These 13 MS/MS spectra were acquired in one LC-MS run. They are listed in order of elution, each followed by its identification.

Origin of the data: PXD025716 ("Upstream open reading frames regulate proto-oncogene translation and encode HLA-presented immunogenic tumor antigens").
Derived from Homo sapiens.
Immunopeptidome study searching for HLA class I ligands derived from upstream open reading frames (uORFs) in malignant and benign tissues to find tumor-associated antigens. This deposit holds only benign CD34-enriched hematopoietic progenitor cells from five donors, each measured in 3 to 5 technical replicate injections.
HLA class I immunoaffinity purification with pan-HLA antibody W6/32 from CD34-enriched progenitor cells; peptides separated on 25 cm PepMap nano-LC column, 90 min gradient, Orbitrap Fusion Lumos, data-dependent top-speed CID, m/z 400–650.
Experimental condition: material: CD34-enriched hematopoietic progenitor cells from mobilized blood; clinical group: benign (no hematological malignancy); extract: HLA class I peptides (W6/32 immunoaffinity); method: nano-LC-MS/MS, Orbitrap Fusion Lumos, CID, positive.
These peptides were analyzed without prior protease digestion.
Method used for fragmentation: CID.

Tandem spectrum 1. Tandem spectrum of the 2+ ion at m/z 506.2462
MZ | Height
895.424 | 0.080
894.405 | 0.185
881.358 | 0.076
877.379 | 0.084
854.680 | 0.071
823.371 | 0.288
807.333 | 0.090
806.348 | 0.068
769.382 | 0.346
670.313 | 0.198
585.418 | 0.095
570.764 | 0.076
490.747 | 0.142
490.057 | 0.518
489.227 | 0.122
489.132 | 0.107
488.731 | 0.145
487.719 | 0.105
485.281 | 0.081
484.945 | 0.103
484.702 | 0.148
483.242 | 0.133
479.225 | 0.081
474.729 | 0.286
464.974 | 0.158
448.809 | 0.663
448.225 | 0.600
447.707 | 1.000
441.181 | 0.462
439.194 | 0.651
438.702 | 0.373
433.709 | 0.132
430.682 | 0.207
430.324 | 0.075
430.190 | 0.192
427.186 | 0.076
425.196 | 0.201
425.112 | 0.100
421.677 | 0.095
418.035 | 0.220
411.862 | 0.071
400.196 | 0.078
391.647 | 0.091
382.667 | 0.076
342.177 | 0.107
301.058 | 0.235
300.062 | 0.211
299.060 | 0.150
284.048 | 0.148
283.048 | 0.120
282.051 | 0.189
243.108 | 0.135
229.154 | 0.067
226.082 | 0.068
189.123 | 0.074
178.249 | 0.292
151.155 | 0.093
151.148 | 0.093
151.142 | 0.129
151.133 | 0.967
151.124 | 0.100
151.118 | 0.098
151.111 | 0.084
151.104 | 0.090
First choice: NQVTHDQAV
Confidence: 0.99
Lower-ranked matches: n/a
Precursor mass error: -0.3 ppm
Matched intensity: 28%
Bonds covered: 4 of 8
Marked peaks: [(189.12, "y2"), (226.08, "b2-NH3"), (243.11, "b2"), (342.18, "b3"), (438.70, "b8-H2O^2"), (439.19, "b8-NH3^2"), (447.71, "b8^2"), (670.31, "y6"), (769.38, "y7"), (806.35, "b7-NH3"), (823.37, "b7"), (877.38, "b8-NH3"), (894.41, "b8")]

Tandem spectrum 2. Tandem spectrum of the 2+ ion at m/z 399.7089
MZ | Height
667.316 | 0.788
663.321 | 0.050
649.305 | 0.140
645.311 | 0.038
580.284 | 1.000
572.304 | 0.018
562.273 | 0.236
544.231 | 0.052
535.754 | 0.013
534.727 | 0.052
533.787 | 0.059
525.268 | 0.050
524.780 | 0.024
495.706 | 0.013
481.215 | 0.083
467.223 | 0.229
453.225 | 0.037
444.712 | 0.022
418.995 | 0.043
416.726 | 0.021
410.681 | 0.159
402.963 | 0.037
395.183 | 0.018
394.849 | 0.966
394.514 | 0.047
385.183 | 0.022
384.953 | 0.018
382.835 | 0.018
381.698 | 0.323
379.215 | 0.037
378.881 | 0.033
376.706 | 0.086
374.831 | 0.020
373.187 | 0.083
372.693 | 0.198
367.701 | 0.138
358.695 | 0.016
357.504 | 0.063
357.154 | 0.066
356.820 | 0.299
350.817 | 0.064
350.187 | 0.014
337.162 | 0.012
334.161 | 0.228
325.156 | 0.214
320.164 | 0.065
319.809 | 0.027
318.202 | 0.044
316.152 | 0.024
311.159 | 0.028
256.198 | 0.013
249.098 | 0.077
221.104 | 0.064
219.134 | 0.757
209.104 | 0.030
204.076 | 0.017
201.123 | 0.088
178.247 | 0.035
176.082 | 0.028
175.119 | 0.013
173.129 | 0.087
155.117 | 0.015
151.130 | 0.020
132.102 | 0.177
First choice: AHGAGSVSL
Confidence: 0.99
Lower-ranked matches: n/a
Precursor mass error: +0.1 ppm
Matched intensity: 49%
Bonds covered: 5 of 8
Marked peaks: [(132.10, "y1"), (201.12, "y2-H2O"), (209.10, "b2"), (219.13, "y2"), (318.20, "y3"), (325.16, "b8-H2O^2"), (334.16, "b8^2"), (337.16, "b4"), (481.22, "b6"), (562.27, "b7-H2O"), (572.30, "y7-H2O"), (580.28, "b7"), (649.31, "b8-H2O"), (667.32, "b8")]

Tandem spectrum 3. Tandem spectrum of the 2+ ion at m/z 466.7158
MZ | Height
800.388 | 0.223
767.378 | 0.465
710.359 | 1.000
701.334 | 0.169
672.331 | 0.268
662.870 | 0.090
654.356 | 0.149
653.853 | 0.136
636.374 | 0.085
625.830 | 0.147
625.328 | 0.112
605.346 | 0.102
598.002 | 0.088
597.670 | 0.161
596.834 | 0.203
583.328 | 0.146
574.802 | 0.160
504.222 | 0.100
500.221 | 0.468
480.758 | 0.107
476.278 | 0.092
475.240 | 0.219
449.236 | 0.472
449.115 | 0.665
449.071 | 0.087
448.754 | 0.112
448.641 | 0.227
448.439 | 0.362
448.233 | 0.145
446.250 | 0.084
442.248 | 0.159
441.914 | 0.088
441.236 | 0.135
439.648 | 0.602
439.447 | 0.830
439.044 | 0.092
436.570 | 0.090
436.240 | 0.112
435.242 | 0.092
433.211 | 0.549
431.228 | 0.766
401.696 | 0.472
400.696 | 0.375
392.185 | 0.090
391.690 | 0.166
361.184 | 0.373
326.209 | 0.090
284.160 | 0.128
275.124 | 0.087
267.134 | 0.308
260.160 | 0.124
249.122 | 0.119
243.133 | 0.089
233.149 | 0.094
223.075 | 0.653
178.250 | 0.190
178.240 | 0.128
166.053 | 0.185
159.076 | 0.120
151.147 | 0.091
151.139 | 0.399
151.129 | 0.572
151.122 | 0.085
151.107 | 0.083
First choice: NRDNPLGM[Oxidation]
Confidence: 0.90
Lower-ranked matches: n/a
Precursor mass error: -1.2 ppm
Matched intensity: 22%
Bonds covered: 3 of 7
Marked peaks: [(159.08, "y2-CH4SO"), (166.05, "y1"), (223.08, "y2"), (433.21, "y4"), (500.22, "b4"), (710.36, "b6"), (767.38, "b7")]

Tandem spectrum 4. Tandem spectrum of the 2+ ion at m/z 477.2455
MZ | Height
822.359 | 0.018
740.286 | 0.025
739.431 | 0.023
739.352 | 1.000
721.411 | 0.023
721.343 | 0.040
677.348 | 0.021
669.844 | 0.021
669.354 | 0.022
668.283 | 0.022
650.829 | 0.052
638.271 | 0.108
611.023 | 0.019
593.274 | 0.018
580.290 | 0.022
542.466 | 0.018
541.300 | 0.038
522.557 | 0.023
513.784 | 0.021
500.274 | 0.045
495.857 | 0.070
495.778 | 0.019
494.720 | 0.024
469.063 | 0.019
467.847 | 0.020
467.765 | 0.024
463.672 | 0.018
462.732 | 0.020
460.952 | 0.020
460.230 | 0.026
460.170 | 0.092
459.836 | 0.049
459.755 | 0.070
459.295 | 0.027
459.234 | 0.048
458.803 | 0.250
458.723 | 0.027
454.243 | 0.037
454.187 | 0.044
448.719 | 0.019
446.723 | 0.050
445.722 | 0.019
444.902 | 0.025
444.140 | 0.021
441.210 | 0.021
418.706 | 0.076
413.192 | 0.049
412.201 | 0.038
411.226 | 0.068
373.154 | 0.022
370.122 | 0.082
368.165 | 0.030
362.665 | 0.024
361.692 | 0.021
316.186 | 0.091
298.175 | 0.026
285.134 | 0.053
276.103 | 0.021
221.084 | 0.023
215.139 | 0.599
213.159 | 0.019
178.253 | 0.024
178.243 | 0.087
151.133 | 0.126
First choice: FHQPTQPV
Confidence: 0.99
Lower-ranked matches: n/a
Precursor mass error: -0.2 ppm
Matched intensity: 46%
Bonds covered: 4 of 7
Marked peaks: [(215.14, "y2"), (285.13, "b2"), (413.19, "b3"), (418.71, "b7^2"), (541.30, "y5"), (593.27, "b5-H2O"), (669.35, "y6"), (721.34, "b6-H2O"), (739.35, "b6")]

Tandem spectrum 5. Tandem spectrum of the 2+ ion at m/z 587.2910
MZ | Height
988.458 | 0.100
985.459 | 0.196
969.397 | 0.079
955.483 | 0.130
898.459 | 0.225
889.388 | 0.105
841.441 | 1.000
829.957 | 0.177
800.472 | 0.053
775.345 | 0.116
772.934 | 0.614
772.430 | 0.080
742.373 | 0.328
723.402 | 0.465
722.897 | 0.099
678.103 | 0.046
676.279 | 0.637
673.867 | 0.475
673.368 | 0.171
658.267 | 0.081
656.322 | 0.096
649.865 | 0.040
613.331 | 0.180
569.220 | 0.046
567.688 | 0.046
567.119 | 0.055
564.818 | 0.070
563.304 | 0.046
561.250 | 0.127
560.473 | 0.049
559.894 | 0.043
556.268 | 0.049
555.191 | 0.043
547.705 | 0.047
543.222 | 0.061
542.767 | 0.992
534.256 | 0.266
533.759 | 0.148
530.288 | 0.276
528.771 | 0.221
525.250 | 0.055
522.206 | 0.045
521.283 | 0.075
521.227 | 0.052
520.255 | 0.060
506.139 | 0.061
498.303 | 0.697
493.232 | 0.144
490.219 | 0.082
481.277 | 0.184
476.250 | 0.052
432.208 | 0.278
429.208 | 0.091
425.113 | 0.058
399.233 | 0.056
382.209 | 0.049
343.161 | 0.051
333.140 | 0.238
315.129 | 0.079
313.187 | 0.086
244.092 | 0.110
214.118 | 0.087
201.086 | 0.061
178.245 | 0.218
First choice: GKVNVDEVGGEA
Confidence: 0.99
Lower-ranked matches: n/a
Precursor mass error: +0.1 ppm
Matched intensity: 58%
Bonds covered: 10 of 11
Marked peaks: [(201.09, "y2-H2O"), (214.12, "internal VN"), (244.09, "internal GGE"), (313.19, "internal VNV"), (315.13, "y4-H2O"), (333.14, "y4"), (343.16, "internal EVGG"), (382.21, "b4-NH3"), (399.23, "b4"), (432.21, "y5"), (481.28, "b5-NH3"), (498.30, "b5"), (533.76, "b11-H2O^2"), (534.26, "b11-NH3^2"), (542.77, "b11^2"), (561.25, "y6"), (613.33, "b6"), (658.27, "y7-H2O"), (676.28, "y7"), (742.37, "b7"), (775.35, "y8"), (841.44, "b8"), (889.39, "y9"), (898.46, "b9"), (955.48, "b10"), (988.46, "y10")]

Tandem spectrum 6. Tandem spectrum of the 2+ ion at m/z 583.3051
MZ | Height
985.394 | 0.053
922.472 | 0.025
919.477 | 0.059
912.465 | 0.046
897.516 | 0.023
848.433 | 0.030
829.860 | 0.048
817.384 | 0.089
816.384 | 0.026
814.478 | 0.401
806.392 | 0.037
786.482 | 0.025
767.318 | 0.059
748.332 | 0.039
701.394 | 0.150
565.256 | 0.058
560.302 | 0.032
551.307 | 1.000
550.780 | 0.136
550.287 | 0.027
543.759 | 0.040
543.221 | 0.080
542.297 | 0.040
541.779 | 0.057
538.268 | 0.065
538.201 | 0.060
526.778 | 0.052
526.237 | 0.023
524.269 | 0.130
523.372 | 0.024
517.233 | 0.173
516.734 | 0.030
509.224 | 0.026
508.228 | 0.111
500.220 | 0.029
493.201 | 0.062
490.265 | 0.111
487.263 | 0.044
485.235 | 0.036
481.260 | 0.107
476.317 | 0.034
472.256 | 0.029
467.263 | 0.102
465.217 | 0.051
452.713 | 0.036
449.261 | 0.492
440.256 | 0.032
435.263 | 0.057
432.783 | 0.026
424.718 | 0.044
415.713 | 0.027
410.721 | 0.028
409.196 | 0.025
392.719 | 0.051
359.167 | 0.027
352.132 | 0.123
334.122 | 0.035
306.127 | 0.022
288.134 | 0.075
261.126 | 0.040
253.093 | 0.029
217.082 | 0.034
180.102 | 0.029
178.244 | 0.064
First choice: SRDKTIIM[Oxidation]W
Confidence: 0.99
Lower-ranked matches: n/a
Precursor mass error: -0.4 ppm
Matched intensity: 41%
Bonds covered: 6 of 8
Marked peaks: [(288.13, "y2-CH4SO"), (334.12, "y2-H2O"), (352.13, "y2"), (359.17, "b3"), (465.22, "y3"), (472.26, "b8-H2O^2"), (481.26, "b8^2"), (487.26, "b4"), (551.31, "precursor-CH4SO^2"), (701.39, "b6"), (786.48, "a7"), (814.48, "b7"), (897.52, "b8-CH4SO"), (922.47, "y7")]

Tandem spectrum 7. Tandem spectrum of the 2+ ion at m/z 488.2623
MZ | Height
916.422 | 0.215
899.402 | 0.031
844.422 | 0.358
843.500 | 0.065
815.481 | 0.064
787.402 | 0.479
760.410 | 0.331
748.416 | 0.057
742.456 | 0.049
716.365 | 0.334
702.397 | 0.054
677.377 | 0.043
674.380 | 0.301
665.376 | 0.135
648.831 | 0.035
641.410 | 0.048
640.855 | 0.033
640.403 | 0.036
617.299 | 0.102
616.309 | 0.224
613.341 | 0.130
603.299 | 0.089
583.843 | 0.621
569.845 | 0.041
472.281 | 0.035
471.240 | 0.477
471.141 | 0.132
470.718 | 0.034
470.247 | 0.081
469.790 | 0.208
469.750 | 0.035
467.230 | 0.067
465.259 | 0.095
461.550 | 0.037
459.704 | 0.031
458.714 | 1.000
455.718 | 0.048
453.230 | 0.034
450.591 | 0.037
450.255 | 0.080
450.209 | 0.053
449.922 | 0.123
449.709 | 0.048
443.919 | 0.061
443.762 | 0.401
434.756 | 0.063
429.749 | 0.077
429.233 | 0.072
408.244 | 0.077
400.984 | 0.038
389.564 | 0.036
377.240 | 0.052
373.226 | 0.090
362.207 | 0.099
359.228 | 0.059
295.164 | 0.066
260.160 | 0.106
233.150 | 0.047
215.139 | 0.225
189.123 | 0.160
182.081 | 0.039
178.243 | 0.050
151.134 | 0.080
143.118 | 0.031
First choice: KLMDEVAGI
Confidence: 0.99
Lower-ranked matches: n/a
Precursor mass error: -0.6 ppm
Matched intensity: 22%
Bonds covered: 5 of 8
Marked peaks: [(189.12, "y2"), (260.16, "y3"), (359.23, "y4"), (373.23, "b3"), (470.25, "b4-H2O"), (603.30, "y6"), (617.30, "b5"), (716.37, "b6"), (787.40, "b7"), (844.42, "b8")]

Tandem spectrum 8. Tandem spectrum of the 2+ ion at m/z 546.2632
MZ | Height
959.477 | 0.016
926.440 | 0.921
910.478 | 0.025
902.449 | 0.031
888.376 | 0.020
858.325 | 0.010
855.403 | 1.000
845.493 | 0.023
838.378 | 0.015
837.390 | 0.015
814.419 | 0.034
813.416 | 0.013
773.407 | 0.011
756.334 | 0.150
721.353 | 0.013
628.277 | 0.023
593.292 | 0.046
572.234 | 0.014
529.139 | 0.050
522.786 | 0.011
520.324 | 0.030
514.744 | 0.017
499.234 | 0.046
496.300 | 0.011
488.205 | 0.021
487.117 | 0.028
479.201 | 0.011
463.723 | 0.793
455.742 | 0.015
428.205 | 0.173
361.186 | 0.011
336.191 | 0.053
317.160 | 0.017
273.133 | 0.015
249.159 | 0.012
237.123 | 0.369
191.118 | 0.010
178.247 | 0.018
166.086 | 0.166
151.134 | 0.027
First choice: MPAAQEGAVAF
Confidence: 0.99
Lower-ranked matches: n/a
Precursor mass error: +0.1 ppm
Matched intensity: 66%
Bonds covered: 6 of 10
Marked peaks: [(166.09, "y1"), (237.12, "y2"), (336.19, "y3"), (499.23, "b5"), (593.29, "y6"), (628.28, "b6"), (721.35, "y7"), (756.33, "b8"), (837.39, "b9-H2O"), (838.38, "b9-NH3"), (855.40, "b9"), (926.44, "b10")]

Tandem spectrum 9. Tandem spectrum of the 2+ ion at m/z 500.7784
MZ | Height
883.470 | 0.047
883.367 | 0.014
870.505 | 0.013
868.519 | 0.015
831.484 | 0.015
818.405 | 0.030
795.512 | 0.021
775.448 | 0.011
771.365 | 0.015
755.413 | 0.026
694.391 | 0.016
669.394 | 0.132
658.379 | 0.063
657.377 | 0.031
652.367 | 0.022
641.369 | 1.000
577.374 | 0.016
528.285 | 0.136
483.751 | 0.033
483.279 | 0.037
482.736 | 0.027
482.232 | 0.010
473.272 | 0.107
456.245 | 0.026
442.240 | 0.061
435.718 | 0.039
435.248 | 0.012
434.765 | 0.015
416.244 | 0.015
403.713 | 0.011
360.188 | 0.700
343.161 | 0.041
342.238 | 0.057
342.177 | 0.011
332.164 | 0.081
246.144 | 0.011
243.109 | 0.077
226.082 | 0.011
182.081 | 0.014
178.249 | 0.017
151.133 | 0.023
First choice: ALM[Oxidation]PVLNQV
Confidence: 0.99
Lower-ranked matches: n/a
Precursor mass error: -0.1 ppm
Matched intensity: 80%
Bonds covered: 5 of 8
Marked peaks: [(243.11, "internal NQ"), (246.14, "y2"), (332.16, "b3"), (342.18, "y3-H2O"), (343.16, "y3-NH3"), (360.19, "y3"), (456.25, "y4-NH3"), (473.27, "y4"), (528.29, "b5"), (577.37, "b6-CH4SO"), (641.37, "b6"), (652.37, "y6-NH3"), (669.39, "y6"), (755.41, "b7"), (883.47, "b8")]

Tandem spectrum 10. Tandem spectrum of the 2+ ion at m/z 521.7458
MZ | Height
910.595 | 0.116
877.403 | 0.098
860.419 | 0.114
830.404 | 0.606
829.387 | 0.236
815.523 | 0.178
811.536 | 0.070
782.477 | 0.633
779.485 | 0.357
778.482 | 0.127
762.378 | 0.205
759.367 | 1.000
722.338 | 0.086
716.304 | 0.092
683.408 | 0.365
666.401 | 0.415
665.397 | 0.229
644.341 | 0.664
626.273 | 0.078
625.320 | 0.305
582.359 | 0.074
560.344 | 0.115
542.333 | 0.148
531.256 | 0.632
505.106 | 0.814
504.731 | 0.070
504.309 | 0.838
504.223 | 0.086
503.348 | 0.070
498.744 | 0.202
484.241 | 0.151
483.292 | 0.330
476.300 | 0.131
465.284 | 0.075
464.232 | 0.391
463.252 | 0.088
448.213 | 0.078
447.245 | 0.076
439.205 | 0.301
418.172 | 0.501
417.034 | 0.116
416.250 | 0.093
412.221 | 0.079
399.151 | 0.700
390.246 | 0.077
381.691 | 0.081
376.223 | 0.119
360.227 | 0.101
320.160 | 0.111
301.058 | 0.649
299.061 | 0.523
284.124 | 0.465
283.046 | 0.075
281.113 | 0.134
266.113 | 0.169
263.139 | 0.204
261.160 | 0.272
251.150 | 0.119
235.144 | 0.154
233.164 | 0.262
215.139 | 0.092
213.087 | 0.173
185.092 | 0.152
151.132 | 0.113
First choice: DPADIIHDF
Confidence: 0.99
Lower-ranked matches: n/a
Precursor mass error: +0.3 ppm
Matched intensity: 41%
Bonds covered: 8 of 8
Marked peaks: [(185.09, "a2"), (213.09, "b2"), (251.15, "internal IH"), (266.11, "b3-H2O"), (281.11, "y2"), (284.12, "b3"), (381.69, "b7^2"), (399.15, "b4"), (418.17, "y3"), (439.21, "b8^2"), (464.23, "y8^2"), (531.26, "y4"), (625.32, "b6"), (644.34, "y5"), (759.37, "y6"), (762.38, "b7"), (830.40, "y7"), (877.40, "b8")]

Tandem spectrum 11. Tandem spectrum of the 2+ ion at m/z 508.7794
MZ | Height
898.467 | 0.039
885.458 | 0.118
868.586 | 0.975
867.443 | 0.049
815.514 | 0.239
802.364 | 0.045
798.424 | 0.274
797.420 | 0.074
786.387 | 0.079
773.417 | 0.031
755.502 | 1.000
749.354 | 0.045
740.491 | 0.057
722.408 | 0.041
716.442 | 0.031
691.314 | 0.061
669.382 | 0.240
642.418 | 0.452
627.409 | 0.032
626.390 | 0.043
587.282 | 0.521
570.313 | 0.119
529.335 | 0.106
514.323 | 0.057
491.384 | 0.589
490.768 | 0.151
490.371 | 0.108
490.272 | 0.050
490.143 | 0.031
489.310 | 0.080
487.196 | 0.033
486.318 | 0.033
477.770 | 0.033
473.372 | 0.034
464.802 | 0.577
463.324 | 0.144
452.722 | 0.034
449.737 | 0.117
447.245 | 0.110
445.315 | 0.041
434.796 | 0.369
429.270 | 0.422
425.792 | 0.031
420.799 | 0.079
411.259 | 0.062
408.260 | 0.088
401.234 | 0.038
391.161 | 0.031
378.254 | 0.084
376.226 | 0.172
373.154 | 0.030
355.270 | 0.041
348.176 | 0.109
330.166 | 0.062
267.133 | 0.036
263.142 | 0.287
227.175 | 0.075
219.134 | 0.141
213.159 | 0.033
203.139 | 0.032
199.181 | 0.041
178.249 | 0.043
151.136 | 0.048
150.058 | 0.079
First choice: VLIDEVESL
Confidence: 0.90
Lower-ranked matches: n/a
Precursor mass error: +0.5 ppm
Matched intensity: 15%
Bonds covered: 6 of 8
Marked peaks: [(213.16, "b2"), (219.13, "y2"), (330.17, "y3-H2O"), (348.18, "y3"), (447.25, "y4"), (570.31, "b5"), (669.38, "b6"), (691.31, "y6"), (786.39, "y7-H2O"), (798.42, "b7"), (867.44, "b8-H2O"), (885.46, "b8")]
Looks chimeric with: KLSSLIILM, charge 2, m/z 509.32; its peaks: y1 150.06, y2 263.14, y3 376.23, y4 489.31, b5 529.34, b6 642.42, b7 755.50, b8 868.59

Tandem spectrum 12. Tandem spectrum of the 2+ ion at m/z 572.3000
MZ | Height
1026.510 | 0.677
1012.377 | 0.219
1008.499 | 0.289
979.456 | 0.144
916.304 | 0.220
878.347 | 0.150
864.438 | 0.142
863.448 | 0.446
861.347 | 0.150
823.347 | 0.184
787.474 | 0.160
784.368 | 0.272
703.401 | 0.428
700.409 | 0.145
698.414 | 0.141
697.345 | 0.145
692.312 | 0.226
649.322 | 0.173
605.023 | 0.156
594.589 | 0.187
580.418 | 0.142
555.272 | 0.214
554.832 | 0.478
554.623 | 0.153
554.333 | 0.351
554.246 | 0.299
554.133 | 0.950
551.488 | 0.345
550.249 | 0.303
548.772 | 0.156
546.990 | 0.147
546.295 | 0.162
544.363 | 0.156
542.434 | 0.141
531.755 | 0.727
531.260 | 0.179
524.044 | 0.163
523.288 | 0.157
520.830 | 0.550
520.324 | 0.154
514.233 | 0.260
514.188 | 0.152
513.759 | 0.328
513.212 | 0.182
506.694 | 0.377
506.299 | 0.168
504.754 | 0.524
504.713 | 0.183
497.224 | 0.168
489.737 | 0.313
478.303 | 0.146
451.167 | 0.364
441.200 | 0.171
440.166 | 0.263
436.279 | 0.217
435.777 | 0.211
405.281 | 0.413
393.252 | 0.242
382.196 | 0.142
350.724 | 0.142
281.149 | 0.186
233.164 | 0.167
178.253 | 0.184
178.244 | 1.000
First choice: FLVSSDLTYV
Confidence: 0.90
Lower-ranked matches: n/a
Precursor mass error: -0.4 ppm
Matched intensity: 15%
Bonds covered: 6 of 9
Marked peaks: [(233.16, "a2"), (281.15, "y2"), (382.20, "y3"), (649.32, "b6"), (697.35, "y6"), (784.37, "y7"), (863.45, "b8"), (1008.50, "b9-H2O"), (1026.51, "b9")]

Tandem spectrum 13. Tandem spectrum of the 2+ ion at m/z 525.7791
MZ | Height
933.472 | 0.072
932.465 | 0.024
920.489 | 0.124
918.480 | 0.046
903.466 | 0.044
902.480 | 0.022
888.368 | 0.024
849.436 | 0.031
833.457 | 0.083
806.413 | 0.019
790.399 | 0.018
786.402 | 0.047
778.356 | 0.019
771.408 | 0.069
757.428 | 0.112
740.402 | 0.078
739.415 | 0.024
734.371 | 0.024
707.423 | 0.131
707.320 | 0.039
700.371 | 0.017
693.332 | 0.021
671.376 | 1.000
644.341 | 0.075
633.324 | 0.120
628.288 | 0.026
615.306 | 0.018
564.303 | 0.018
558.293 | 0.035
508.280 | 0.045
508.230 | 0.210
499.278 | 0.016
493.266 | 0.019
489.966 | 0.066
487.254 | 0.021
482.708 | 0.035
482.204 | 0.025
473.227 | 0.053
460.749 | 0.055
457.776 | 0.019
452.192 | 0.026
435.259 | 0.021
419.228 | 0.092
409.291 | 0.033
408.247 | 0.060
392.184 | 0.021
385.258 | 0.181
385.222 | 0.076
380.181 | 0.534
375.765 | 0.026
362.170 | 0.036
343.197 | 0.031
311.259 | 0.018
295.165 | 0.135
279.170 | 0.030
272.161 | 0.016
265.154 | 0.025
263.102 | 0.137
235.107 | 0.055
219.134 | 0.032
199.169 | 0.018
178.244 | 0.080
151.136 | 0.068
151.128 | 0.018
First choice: FLPEALDFV
Confidence: 0.99
Lower-ranked matches: n/a
Precursor mass error: +0.3 ppm
Matched intensity: 43%
Bonds covered: 6 of 8
Marked peaks: [(235.11, "internal DF-CO"), (263.10, "internal DF"), (265.15, "y2"), (362.17, "y3-H2O"), (380.18, "y3"), (487.25, "b4"), (493.27, "y4"), (558.29, "b5"), (564.30, "y5"), (671.38, "b6"), (786.40, "b7"), (790.40, "y7"), (933.47, "b8")]